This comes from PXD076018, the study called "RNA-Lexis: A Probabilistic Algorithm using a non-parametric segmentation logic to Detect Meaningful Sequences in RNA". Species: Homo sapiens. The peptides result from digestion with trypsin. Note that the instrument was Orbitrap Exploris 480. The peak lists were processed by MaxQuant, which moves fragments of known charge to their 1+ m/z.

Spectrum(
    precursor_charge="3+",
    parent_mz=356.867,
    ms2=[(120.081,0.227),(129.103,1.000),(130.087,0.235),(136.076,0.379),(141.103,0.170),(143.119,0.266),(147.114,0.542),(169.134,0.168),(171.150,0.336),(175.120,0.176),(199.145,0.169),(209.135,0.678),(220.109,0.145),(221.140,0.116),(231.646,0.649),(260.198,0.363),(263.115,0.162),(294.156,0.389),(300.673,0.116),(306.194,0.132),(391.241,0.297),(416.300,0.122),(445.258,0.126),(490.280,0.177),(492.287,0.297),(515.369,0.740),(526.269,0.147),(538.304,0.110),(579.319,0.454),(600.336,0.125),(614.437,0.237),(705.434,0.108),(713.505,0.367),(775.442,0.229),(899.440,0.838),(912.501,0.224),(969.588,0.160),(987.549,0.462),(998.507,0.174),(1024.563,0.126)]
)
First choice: [Carbamidomethyl]-VHPVSTMIK (0.75); else VH[Carbamidomethyl]PVSTMIK (0.15)
The site of the modification is ambiguous.
Taxon: Homo sapiens
Neutral mass: 1067.579 Da
Fragment matches, assuming the first: [(147.114, "y1"), (260.198, "y2"), (391.241, "y3"), (492.287, "y4"), (579.319, "y5"), (775.442, "y7"), (912.501, "y8"), (294.156, "b2"), (490.280, "b4"), (130.087, "y1-17"), (129.103, "a1")]